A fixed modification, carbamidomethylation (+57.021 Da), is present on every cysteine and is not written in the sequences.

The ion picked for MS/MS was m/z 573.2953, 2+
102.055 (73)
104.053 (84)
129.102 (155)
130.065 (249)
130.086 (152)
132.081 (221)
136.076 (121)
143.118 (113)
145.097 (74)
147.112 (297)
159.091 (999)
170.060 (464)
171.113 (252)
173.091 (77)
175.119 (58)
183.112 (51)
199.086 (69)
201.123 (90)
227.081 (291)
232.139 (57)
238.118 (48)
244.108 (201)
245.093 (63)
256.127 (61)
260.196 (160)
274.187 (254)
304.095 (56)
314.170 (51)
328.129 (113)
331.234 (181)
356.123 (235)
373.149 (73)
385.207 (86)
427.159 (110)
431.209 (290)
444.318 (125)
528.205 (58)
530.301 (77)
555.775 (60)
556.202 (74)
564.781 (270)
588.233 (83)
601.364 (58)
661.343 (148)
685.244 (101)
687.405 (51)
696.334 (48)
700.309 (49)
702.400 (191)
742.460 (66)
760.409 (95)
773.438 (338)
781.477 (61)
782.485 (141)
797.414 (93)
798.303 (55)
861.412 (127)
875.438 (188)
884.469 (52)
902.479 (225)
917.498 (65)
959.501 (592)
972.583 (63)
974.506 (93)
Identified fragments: E immonium (102.055), y1-H2O (129.102), y1-NH3 (130.086), y1 (147.112), W immonium (159.091), b2 (244.108), y2 (260.196), int. ELA (314.170), y3 (331.234), b3 (373.149), y4 (444.318), prec-NH3(2+) (564.781), y6 (702.400), y7 (773.438), y8-H2O (884.469), y8 (902.479), y9 (959.501)
Leading candidate: WGEAEELALK
ID confidence: 0.99
Mass error: -0.3 ppm
Cleavages seen: 8 of 9
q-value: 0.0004
Precursor neutral mass: 1144.576 Da
Residues the ladder does not order: none
Apparently also in the isolation window: VAVDVMQAVGR, charge 2, m/z 572.81; its peaks: b2 (171.113), y1 (175.119), y2 (232.139), b4 (385.207), y5 (530.301), y6 (661.343), y7 (760.409), y8 (875.438), y9 (974.506)

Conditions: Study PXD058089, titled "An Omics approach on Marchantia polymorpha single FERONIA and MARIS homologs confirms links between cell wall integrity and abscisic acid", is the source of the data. The sample material stems from Marchantia polymorpha. Recorded for this sample: run type: fraction series; material: thallus with rhizoids; pooled conditions: Tak-1, Tak-2, Mpfer-1, Mpmri-1; extract: strong cation exchange fractionation; fraction: SCX fraction 5. Digestion of the proteins employed trypsin. The instrument in this experiment was Q Exactive Plus; ions were fragmented by HCD.